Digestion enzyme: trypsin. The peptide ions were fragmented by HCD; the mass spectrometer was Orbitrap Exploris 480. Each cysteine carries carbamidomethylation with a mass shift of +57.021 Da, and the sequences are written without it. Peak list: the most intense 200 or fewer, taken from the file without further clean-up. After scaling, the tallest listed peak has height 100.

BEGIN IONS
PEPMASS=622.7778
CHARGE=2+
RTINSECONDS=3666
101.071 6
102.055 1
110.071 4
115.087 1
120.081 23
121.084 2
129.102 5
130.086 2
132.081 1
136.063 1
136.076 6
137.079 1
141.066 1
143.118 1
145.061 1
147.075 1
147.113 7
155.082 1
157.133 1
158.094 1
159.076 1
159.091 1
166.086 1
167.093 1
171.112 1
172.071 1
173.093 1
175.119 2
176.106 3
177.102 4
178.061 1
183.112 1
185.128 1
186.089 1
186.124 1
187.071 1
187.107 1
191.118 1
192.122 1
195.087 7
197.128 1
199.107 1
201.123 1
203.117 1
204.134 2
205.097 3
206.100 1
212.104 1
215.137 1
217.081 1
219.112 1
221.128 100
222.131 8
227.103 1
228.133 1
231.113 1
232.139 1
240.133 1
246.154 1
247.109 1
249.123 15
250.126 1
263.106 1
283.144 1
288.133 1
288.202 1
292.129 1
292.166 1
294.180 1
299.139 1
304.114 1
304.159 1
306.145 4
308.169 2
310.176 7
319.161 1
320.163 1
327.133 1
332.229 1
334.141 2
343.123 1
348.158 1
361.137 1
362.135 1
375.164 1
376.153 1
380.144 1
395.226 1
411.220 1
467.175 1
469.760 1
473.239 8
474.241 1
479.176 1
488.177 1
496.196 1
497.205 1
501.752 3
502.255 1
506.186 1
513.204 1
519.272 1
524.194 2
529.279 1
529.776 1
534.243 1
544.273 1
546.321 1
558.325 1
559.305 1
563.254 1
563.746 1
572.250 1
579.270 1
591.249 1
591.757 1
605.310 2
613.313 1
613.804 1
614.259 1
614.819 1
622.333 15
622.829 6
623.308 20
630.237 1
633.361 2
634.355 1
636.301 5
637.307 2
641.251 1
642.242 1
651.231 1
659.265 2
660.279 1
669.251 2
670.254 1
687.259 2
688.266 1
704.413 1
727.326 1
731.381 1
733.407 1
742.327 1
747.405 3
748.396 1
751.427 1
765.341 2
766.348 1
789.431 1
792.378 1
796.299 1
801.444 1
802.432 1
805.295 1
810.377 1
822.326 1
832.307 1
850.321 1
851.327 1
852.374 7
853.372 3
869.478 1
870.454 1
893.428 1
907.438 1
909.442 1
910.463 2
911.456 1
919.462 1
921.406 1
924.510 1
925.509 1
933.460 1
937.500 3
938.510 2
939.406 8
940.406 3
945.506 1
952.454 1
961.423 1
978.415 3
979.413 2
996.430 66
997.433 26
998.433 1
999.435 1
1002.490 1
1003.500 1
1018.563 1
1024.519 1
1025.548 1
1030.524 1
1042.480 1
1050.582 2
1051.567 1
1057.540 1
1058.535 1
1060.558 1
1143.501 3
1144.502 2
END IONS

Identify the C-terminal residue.
Lysine, K.

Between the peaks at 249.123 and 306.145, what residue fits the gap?
gap=57.022; residue=glycine (G); residue mass=57.021

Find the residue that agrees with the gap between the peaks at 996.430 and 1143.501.
The spacing of 147.071 matches phenylalanine (F), whose residue mass is 147.068.

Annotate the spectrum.
221.128 a2
996.430 y8
997.433 y8 iso1
120.081 imm(F)
249.123 b2
222.131 a2 iso1
939.406 y7
473.239 y3
147.113 y1
310.176 y2
852.374 y6
136.076 imm(Y)
129.102 y1-H2O
636.301 y4
177.102 internal FG-CO
306.145 b3
978.415 y8-H2O
940.406 y7 iso1
1143.501 y9
205.097 internal FG
853.372 y6 iso1
130.086 y1-NH3
765.341 y5
1144.502 y9 iso1
637.307 y4 iso1
979.413 y8-H2O iso1
121.084 imm(F) iso1
250.126 b2 iso1
380.144 internal SEY
474.241 y3 iso1
327.133 internal YY
614.259 p-NH3 2+
288.133 b3-H2O
102.055 imm(E)
361.137 internal GSSE
231.113 b2-H2O
299.139 internal YY-CO
998.433 y8 iso2
145.061 internal GS
766.348 y5 iso1
292.166 y2-H2O
572.250 y9 2+
304.114 internal SSE
292.129 internal FGS
467.175 internal SSEY
362.135 internal SEY-H2O
921.406 y7-H2O
217.081 internal SE
137.079 imm(Y) iso1
206.100 internal FG iso1
375.164 b4-H2O

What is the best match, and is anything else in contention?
{"TFGSSEYYYK": 0.99}
Probably co-isolated: GHIADTAALTFK, charge 2, m/z 622.84; its peaks: b2 195.087, y2 294.180, b3 308.169, y3 395.226, y9 937.500, y10 1050.582